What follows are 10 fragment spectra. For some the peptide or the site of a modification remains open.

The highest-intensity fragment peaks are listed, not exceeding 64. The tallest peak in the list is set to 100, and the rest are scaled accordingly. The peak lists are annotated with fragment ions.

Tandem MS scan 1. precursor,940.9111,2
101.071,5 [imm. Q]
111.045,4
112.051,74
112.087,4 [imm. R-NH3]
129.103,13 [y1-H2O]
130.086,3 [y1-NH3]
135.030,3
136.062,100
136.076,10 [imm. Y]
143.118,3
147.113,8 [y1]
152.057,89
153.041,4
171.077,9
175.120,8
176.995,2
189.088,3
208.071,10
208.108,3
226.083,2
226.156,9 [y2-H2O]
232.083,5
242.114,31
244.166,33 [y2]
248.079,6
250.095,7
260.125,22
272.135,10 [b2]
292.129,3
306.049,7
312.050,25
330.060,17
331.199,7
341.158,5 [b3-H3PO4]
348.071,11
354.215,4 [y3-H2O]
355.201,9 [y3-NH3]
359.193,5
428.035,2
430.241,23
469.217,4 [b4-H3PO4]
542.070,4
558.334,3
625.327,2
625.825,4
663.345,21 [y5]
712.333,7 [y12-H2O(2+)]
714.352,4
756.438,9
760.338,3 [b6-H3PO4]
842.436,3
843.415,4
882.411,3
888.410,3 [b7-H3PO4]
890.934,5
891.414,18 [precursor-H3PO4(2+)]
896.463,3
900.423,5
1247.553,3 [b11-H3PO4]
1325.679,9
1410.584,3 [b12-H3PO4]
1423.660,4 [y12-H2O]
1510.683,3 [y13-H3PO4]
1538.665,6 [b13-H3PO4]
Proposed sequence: RDS[+79.9663]QYQQSSGQYQPK isolated at M+1
Confidence: favoured
Other candidates: RDSQYQQS[+79.9663]SGQYQPK isolated at M+1 (outside chance)
Too few site-determining ions to place the modification firmly.
Protein match: non-specific serine/threonine protein kinase (stk-6, V5IQF9) | Protein's organism: Neurospora crassa

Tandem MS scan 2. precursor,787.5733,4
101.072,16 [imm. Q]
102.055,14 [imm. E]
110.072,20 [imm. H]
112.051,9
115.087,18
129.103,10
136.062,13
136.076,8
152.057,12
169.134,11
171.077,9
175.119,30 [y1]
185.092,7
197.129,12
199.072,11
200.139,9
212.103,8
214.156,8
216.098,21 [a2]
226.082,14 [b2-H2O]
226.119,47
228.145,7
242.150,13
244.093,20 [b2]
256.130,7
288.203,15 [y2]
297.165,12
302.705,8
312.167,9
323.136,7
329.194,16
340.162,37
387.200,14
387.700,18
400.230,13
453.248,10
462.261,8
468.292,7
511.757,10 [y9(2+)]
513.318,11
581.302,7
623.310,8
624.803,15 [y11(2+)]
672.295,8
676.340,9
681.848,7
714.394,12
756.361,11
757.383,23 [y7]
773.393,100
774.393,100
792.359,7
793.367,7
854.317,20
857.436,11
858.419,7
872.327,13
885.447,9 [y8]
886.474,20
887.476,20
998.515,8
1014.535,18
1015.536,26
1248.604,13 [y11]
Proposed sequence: NEDQEGS[+79.9663]VHS[+79.9663]AEDVQLPEHQGPEGEIR isolated at M+1
Confidence: probable
Mods: phosphorylation on S7 and phosphorylation on S10 | Theoretical neutral mass: 3145.2663 Da | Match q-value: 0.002 | Protein match: Ataxin-10 homolog (NCU03964, Q7RZA4) | Protein's organism: Neurospora crassa

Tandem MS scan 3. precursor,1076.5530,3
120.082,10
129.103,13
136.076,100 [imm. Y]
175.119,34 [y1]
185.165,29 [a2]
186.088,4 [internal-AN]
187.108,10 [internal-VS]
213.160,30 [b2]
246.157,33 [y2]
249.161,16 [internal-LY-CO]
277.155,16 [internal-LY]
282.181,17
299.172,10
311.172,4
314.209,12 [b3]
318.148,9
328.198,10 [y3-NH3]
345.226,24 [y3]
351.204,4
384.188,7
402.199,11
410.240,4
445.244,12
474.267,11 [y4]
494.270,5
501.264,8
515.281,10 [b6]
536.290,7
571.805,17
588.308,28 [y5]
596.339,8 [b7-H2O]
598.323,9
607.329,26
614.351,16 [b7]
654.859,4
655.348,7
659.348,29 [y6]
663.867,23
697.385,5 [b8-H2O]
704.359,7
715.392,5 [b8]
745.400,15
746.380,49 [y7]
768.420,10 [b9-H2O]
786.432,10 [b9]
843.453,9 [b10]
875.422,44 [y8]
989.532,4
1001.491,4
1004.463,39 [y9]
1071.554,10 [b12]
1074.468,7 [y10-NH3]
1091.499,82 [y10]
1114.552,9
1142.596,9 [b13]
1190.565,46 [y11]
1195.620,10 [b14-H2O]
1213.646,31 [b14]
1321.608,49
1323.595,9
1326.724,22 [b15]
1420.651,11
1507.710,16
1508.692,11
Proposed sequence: VITSGGVTAGLDAALYLVSVM[+15.9949]VSEESANEVAR isolated at M+3
Confidence: secure
Mods: oxidation on M21 | Theoretical neutral mass: 3223.6282 Da | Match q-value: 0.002 | Protein match: DJ-1/PfpI domain-containing protein (NCU08330, Q7SA59) | Protein's organism: Neurospora crassa

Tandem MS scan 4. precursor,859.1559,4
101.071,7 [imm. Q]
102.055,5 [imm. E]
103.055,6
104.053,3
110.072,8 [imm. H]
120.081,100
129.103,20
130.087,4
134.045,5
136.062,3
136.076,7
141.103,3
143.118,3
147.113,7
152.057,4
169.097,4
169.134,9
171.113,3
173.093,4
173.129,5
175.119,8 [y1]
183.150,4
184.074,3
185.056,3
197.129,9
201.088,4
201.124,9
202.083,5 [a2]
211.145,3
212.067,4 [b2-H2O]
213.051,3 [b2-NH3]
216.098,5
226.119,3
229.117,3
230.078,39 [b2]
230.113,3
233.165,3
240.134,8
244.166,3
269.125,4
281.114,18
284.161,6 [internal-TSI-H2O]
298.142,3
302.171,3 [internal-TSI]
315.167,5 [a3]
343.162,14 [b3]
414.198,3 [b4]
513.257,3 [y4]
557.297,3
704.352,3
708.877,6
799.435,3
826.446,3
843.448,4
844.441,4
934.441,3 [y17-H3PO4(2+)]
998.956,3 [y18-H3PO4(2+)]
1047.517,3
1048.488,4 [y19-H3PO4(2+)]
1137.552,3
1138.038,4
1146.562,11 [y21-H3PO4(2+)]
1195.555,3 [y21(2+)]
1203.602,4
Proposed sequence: DNIASQTSILPVVEEAAEGRSS[+79.9663]TEQQVHNSR isolated at M+1
Confidence: outside chance
Other candidates: DNIASQTSILPVVEEAAEGRS[+79.9663]STEQQVHNSR isolated at M+1 (outside chance); DNIASQTSILPVVEEAAEGRSST[+79.9663]EQQVHNSR isolated at M+1 (outside chance); DNIASQTSILPVVEEAAEGRSSTEQQVHNS[+79.9663]R isolated at M+1 (outside chance)
Too few site-determining ions to place the modification firmly.

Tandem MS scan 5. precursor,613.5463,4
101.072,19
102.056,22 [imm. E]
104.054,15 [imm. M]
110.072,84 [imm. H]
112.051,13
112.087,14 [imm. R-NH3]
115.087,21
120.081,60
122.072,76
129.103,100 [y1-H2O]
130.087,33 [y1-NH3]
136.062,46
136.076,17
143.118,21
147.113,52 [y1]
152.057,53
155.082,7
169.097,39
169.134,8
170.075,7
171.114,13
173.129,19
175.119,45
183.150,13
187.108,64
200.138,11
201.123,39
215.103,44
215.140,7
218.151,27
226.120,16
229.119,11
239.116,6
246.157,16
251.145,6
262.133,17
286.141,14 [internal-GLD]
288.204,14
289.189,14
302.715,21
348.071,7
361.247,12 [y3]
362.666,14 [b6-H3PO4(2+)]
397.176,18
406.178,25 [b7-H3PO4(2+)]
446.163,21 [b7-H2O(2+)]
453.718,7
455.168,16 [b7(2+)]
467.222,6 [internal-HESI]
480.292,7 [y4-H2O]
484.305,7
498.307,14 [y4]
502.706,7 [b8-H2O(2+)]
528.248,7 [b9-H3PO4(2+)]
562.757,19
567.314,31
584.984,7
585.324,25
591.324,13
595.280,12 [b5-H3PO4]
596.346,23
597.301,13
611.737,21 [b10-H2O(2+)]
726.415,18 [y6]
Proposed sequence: RMTS[+79.9663]HESIMSLSNGLDIHTLK isolated at M+1
Confidence: uncertain
Other candidates: RMT[+79.9663]SHESIMSLSNGLDIHTLK isolated at M+1 (outside chance); RMTSHES[+79.9663]IMSLSNGLDIHTLK isolated at M+1 (outside chance)
Too few site-determining ions to place the modification firmly.
Protein match: Uncharacterized protein (NCU09032, Q7S2U3) | Protein's organism: Neurospora crassa

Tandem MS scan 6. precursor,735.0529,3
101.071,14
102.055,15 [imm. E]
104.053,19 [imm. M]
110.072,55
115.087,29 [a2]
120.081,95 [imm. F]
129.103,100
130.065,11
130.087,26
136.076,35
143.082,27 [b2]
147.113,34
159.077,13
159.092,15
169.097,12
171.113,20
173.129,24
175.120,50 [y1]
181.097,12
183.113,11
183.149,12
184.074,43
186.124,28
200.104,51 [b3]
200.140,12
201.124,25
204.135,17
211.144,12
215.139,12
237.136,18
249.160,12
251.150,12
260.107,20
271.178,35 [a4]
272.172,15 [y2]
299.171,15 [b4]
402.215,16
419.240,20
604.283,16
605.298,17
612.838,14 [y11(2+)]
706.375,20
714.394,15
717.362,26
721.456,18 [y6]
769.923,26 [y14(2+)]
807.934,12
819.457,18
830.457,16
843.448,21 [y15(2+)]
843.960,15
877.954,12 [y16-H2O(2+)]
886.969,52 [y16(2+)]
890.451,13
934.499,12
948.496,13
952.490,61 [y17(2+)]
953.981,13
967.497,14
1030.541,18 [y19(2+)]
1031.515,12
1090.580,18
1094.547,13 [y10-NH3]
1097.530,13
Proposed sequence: AAGVMSFSNILSSSEPVPRPR isolated at M+1
Confidence: secure
Mods: none | Theoretical neutral mass: 2201.1263 Da | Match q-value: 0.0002 | Protein match: Chromatin-remodeling ATPase INO80 (crf2-1, Q872I5) | Protein's organism: Neurospora crassa

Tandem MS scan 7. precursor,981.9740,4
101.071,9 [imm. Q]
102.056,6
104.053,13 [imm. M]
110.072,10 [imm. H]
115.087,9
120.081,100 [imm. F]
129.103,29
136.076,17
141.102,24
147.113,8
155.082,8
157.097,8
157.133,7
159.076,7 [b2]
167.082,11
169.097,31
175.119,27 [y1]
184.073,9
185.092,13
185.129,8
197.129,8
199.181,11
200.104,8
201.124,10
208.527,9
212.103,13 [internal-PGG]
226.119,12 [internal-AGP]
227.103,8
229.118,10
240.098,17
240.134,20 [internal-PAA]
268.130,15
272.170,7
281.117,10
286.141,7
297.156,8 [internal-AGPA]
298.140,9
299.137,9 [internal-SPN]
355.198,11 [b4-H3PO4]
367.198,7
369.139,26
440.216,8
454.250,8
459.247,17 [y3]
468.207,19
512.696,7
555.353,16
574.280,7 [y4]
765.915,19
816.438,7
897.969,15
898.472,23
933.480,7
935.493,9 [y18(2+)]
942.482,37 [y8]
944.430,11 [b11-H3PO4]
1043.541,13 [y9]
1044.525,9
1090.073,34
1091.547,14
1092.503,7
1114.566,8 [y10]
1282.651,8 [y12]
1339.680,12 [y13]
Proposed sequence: TGLT[+79.9663]PGGSGSM[+15.9949]FPAPSPNSTLFAQLAGPAATPGTIDFHR isolated at M+2
Confidence: uncertain
Other candidates: TGLTPGGSGSM[+15.9949]FPAPS[+79.9663]PNSTLFAQLAGPAATPGTIDFHR isolated at M+2 (outside chance); TGLTPGGS[+79.9663]GSM[+15.9949]FPAPSPNSTLFAQLAGPAATPGTIDFHR isolated at M+2 (outside chance); TGLTPGGSGS[+79.9663]M[+15.9949]FPAPSPNSTLFAQLAGPAATPGTIDFHR isolated at M+2 (outside chance)
Too few site-determining ions to place the modification firmly.

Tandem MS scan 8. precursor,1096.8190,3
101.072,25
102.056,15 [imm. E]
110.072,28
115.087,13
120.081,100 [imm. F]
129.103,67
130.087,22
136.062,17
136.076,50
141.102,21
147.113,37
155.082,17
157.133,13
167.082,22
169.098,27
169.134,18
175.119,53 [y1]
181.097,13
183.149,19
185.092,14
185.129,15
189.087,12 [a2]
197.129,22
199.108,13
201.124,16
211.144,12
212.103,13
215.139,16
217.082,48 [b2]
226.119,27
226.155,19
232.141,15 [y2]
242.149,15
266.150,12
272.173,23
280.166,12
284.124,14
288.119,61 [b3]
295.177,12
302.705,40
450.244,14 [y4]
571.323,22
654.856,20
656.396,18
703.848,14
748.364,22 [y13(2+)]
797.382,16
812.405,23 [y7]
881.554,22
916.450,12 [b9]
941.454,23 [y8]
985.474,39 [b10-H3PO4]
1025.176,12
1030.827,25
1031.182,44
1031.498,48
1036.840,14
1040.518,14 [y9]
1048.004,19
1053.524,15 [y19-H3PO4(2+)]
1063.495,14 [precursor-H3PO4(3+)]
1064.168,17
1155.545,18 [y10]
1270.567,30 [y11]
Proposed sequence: SEAIASSRNS[+79.9663]PLSMLS[+79.9663]PKDDVETNFAFGR isolated at M+2
Confidence: favoured
Other candidates: SEAIASSRNS[+79.9663]PLS[+79.9663]MLSPKDDVETNFAFGR isolated at M+2 (outside chance)
Too few site-determining ions to place the modification firmly.
Protein match: SURF6-domain-containing protein (NCU06090, Q7S482) | Protein's organism: Neurospora crassa

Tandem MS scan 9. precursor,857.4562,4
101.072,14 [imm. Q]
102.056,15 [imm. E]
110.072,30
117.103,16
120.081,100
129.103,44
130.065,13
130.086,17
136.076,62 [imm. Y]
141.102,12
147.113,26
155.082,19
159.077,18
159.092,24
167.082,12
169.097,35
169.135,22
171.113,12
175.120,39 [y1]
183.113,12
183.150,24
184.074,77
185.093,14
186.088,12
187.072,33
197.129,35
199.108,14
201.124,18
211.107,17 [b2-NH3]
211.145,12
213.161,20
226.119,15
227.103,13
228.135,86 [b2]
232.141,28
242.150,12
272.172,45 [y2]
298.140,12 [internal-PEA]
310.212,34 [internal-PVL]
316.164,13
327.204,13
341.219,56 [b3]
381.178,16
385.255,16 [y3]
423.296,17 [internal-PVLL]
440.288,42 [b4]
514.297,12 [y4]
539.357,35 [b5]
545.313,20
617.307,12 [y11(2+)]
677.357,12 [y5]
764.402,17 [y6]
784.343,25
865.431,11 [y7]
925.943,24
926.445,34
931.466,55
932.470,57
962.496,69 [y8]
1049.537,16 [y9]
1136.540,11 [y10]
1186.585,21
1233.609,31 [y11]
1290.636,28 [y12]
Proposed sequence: VQLVVPEATEANAPVLLVYEGPSSPTSYEIPR isolated at M+1
Confidence: probable
Other candidates: VQLVVPEATEAN[+0.9840]APVLLVYEGPSSPTSYEIPR (outside chance)
A deamidated peptide is hard to tell from a heavier isotope of the unmodified one.
Mods: none | Theoretical neutral mass: 3424.7766 Da | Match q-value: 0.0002 | Protein match: RNA binding effector protein Scp160 (NCU03897, V5IM50) | Protein's organism: Neurospora crassa

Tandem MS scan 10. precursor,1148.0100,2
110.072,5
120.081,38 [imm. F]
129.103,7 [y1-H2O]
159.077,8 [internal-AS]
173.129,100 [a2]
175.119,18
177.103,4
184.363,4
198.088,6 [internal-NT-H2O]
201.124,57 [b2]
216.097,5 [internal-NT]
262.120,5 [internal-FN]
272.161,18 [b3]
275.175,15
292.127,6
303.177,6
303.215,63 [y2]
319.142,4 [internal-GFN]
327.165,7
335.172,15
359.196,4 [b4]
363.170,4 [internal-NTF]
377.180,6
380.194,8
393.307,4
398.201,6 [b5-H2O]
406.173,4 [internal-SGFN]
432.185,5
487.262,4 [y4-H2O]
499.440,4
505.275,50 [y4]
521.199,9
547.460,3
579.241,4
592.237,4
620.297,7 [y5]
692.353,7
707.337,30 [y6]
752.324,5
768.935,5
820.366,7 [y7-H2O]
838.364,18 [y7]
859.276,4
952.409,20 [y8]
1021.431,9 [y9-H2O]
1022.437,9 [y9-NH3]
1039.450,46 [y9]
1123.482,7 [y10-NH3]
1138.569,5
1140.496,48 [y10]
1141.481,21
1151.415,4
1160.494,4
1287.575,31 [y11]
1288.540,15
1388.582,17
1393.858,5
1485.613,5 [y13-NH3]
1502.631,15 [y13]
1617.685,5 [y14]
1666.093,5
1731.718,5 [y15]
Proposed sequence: SIASGFNDNTFTSNMSDSDRK isolated at M+1
Confidence: secure
Mods: none | Theoretical neutral mass: 2292.9917 Da | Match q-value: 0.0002 | Protein match: Matrix AAA protease MAP-1 (map-1, Q7RVQ0) | Protein's organism: Neurospora crassa

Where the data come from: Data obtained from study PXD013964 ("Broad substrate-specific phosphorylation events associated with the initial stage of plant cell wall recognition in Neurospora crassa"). Source species: Neurospora crassa. Proteins were cut into peptides with trypsin. Instrument | Q Exactive.